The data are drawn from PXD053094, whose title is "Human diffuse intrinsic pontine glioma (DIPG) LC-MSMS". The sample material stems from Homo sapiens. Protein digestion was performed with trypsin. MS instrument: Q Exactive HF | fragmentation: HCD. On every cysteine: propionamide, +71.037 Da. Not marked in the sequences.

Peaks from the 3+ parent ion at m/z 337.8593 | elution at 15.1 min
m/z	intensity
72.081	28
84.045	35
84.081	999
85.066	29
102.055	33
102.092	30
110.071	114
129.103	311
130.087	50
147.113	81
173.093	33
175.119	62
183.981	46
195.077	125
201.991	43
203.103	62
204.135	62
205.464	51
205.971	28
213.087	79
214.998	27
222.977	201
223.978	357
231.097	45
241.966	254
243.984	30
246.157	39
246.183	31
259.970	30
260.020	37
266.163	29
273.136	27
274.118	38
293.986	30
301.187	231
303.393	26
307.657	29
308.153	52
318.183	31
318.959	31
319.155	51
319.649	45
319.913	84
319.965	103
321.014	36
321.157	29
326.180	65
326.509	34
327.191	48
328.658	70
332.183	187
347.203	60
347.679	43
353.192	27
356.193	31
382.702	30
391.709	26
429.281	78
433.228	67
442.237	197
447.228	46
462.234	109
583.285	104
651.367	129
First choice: KTESHKPGK
Match confidence: very high
Calculated mass: 1010.5509 Da; Precursor mass error: +5.1 ppm; Matched intensity: 50%; Bond coverage: 7 of 8; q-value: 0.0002; Species: Homo sapiens; Observed mass: 1010.556 Da
Labelled peaks: 84.045 imm E-H2O | 84.081 imm K-NH3 | 102.055 imm E | 110.071 imm H | 129.103 y1-H2O+ | 130.087 y1-NH3+ | 147.113 y1+ | 204.135 y2+ | 301.187 y3+ | 318.183 y6-H2O++ | 327.191 y6++ | 332.183 prec-NH3+++ | 347.679 b6-NH3++ | 353.192 int(SHK) | 356.193 b6++ | 382.702 y7-H2O++ | 391.709 y7++ | 429.281 y4+ | 433.228 b8++ | 442.237 y8++ | 583.285 b5+